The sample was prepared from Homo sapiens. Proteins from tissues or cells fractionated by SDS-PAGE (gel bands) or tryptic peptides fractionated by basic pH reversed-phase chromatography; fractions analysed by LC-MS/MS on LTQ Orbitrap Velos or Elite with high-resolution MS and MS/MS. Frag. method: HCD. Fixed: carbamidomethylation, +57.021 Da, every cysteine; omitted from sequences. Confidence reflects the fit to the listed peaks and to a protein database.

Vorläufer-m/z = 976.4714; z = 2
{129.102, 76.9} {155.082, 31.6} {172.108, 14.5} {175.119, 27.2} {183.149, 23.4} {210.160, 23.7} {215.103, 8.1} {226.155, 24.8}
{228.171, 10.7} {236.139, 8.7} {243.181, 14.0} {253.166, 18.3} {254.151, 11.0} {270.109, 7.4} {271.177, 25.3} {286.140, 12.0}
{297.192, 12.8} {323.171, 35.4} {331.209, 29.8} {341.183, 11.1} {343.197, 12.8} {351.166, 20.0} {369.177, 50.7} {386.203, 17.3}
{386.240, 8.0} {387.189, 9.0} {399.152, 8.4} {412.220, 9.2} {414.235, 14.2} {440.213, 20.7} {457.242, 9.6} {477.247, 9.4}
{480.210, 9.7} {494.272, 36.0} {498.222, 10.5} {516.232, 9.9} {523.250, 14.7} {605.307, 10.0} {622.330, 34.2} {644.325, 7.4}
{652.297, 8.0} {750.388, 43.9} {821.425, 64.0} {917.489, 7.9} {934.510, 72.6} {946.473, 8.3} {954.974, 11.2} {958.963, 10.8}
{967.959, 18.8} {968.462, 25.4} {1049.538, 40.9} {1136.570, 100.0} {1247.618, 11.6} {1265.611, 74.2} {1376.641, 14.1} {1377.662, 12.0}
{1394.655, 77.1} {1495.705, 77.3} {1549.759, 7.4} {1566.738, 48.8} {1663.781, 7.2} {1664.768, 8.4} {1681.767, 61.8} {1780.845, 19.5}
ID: [Carbamyl]-KVDATEESDLAQQYGVR
Chance of being right: 0.99
Molecular formula: C81H130N24O32
Theoretical neutral mass: 1950.9283 Da
Precursor mass error: -0.0 ppm
Explained intensity: 70%
Precursor neutral mass: 1950.928 Da
Order taken from the database: G15-V16
Peak labels: 175.119 -> y1, 331.209 -> y3, 494.272 -> y4, 622.330 -> y5, 750.388 -> y6, 821.425 -> y7, 934.510 -> y8, 1049.538 -> y9, 1136.570 -> y10, 1265.611 -> y11, 1394.655 -> y12, 1495.705 -> y13, 1566.738 -> y14, 1681.767 -> y15, 1780.845 -> y16, 172.108 -> b1, 271.177 -> b2, 386.203 -> b3, 457.242 -> b4, 477.247 -> y4-NH3, 605.307 -> y5-NH3, 917.489 -> y8-NH3, 1376.641 -> y12-H2O, 253.166 -> b2-H2O, 254.151 -> b2-NH3, 369.177 -> b3-NH3, 440.213 -> b4-NH3, 243.181 -> a2, 967.959 -> p-NH3^2, 215.103 -> internal VD, 286.140 -> internal VDA, 387.189 -> internal VDAT, 968.462 -> p-NH3^2 13C